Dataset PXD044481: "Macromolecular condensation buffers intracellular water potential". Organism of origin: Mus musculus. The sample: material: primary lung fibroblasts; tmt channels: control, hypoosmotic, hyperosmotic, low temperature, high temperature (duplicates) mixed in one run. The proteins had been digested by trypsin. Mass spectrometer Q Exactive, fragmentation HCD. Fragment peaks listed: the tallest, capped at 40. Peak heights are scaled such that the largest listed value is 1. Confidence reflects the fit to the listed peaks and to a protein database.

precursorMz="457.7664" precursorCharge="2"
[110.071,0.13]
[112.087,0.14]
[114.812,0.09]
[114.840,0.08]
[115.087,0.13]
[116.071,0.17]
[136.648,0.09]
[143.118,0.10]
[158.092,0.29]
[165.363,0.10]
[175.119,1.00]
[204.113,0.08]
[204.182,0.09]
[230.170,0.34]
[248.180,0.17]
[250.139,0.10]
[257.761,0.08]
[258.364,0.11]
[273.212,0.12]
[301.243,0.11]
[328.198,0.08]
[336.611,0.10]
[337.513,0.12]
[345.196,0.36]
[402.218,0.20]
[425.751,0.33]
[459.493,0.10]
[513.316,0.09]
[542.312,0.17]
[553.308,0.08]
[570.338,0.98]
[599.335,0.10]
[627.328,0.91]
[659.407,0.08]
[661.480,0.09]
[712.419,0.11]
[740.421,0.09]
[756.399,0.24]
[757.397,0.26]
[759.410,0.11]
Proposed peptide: [+229.1629]-DGPAGIR 80%; [+229.1629]-DGPAGLR 10%
These differ only by I and L, which have the same mass.
Observed mass: 913.518 Da
Interpreted peaks (best match): imm. R-NH3 (112.087) | y1-NH3 (158.092) | y1 (175.119) | intact tag (230.170) | y3-NH3 (328.198) | b1 (345.196) | b2 (402.218) | y5 (513.316) | y6-NH3 (553.308) | y6 (570.338) | a5 (599.335) | b5 (627.328) | a6 (712.419) | b6 (740.421)